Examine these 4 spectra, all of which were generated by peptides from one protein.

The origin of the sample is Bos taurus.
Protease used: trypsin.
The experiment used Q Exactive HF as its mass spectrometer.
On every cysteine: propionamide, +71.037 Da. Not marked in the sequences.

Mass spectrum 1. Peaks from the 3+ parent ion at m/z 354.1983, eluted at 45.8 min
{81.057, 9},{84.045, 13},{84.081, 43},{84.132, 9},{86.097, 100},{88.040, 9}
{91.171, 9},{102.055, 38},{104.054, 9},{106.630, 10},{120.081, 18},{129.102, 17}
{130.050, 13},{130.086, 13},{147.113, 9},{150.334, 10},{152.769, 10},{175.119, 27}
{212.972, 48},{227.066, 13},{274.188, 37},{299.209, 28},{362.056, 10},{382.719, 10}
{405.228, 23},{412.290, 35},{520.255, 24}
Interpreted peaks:
175.119 → y1
274.188 → y2
405.228 → y3
520.255 → y4
299.209 → b3
412.290 → b4
84.045 → imm E-H2O
84.081 → imm K-NH3
86.097 → imm L/I
88.040 → imm D
102.055 → imm E
104.054 → imm M
Peptide matches:
1. KGILEDMVR (confidence 0.99)

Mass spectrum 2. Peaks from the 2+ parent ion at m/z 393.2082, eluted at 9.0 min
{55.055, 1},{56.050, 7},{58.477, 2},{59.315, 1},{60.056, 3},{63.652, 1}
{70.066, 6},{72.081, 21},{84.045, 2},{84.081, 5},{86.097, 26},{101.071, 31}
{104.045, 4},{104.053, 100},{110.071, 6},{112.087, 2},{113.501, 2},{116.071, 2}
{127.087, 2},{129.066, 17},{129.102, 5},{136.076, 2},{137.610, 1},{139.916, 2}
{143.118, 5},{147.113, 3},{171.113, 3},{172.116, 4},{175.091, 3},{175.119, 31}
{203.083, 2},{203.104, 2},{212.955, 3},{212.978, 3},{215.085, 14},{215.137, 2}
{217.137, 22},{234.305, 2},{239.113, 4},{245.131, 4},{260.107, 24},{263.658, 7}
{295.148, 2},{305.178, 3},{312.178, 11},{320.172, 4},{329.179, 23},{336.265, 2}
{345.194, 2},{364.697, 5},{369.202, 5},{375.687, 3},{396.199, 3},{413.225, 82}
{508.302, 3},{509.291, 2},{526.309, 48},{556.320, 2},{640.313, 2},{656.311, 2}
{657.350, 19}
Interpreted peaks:
175.119 → y1
312.178 → y2
413.225 → y3
526.309 → y4
263.658 → y4(2+)
657.350 → y5
329.179 → y5(2+)
364.697 → y6(2+)
129.066 → b2
260.107 → b3
295.148 → y2-NH3
396.199 → y3-NH3
508.302 → y4-H2O
320.172 → y5-H2O(2+)
101.071 → a2
175.091 → internal-AM-CO
203.083 → internal-AM
215.137 → internal-IT
217.137 → internal-MI-CO
239.113 → internal-TH
245.131 → internal-MI
86.097 → imm L/I
104.053 → imm M
110.071 → imm H
112.087 → imm R-NH3
Peptide matches:
1. GAMITHR (confidence 0.99)

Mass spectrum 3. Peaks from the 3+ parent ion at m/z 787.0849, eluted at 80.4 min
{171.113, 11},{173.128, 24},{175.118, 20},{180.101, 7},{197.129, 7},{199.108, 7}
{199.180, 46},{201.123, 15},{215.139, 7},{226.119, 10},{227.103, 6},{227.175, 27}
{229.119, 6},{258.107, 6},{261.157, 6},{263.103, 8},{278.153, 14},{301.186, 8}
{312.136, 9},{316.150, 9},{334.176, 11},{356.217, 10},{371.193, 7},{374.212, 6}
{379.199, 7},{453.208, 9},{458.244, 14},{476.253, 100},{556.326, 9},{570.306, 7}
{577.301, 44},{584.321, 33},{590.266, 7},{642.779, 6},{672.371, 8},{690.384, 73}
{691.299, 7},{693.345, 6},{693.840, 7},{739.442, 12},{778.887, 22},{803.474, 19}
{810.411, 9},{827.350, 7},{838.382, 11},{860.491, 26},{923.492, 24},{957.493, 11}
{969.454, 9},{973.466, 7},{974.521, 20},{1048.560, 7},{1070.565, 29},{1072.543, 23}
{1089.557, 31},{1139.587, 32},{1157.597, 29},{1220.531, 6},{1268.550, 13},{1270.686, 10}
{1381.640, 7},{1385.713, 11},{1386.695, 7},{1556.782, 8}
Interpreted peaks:
278.153 → y2
379.199 → y3
476.253 → y4
577.301 → y5
690.384 → y6
803.474 → y7
860.491 → y8
974.521 → y9
1089.557 → y10
171.113 → b2
334.176 → b3
584.321 → b5
810.411 → b7
923.492 → b8
1070.565 → b9
1157.597 → b10
1270.686 → b11
1385.713 → b12
1556.782 → b14
778.887 → b14(2+)
458.244 → y4-H2O
672.371 → y6-H2O
957.493 → y9-NH3
1072.543 → y10-NH3
1139.587 → b10-H2O
570.306 → b10-H2O(2+)
556.326 → a5
173.128 → internal-SI-CO
197.129 → internal-LT-H2O
199.108 → internal-TP
201.123 → internal-SI
215.139 → internal-LT
227.103 → internal-PE
229.119 → internal-ID
261.157 → internal-LF
316.150 → internal-SID
Peptide matches:
1. GIYLHPELFSIDNGLLTPTMK (confidence 0.99)
Looks chimeric with: LLEM(ox)NLMHAPQVADAILGNQMFTHYDR (4+, m/z 786.88): y1 175.118, b2 227.175, b3 356.217, y3 453.208, y4 590.266, y6 838.382, y10 1268.550

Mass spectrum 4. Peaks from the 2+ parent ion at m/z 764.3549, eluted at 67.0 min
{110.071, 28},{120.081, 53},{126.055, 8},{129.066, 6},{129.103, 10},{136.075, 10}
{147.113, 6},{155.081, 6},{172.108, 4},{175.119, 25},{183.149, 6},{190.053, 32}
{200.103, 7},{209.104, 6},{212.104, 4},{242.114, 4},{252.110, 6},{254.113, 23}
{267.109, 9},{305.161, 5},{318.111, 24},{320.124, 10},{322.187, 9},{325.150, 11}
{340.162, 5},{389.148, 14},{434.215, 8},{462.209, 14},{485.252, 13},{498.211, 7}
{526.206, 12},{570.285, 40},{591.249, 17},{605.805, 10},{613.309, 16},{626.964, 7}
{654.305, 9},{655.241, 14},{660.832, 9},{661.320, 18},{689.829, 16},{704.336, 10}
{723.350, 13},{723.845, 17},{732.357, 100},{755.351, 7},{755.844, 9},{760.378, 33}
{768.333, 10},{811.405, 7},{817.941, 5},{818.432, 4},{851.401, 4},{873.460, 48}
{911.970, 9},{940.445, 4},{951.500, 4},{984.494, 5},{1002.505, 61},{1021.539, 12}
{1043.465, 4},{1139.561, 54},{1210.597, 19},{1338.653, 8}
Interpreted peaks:
175.119 → y1
322.187 → y2
485.252 → y3
613.309 → y4
760.378 → y5
873.460 → y6
1002.505 → y7
1139.561 → y8
570.285 → y8(2+)
1210.597 → y9
605.805 → y9(2+)
1338.653 → y10
190.053 → b1
318.111 → b2
389.148 → b3
526.206 → b4
768.333 → b6
1043.465 → b8
305.161 → y2-NH3
984.494 → y7-H2O
660.832 → y10-H2O(2+)
661.320 → y10-NH3(2+)
254.113 → b2-CH4SO
325.150 → b3-CH4SO
462.209 → b4-CH4SO
591.249 → b5-CH4SO
704.336 → b6-CH4SO
851.401 → b7-CH4SO
498.211 → a4
732.357 → parent-CH4SO(2+)
755.351 → parent-H2O(2+)
755.844 → parent-NH3(2+)
172.108 → internal-QA-CO
200.103 → internal-QA
209.104 → internal-AH
267.109 → internal-HE
110.071 → imm H
120.081 → imm F
136.075 → imm Y
Peptide matches:
1. (ac)-M(ox)QAHELFQYFR (confidence 0.99)

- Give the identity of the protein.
  Long-chain-fatty-acid--CoA ligase (ACSL1, A0AAA9TPD6).

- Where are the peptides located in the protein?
  MQAHELFQYFR (72-82), GAMITHR (356-362), KGILEDMVR (703-711), GIYLHPELFSIDNGLLTPTMK (726-746).

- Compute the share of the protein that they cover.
  Residue count: 48 covered of 769 total (6%).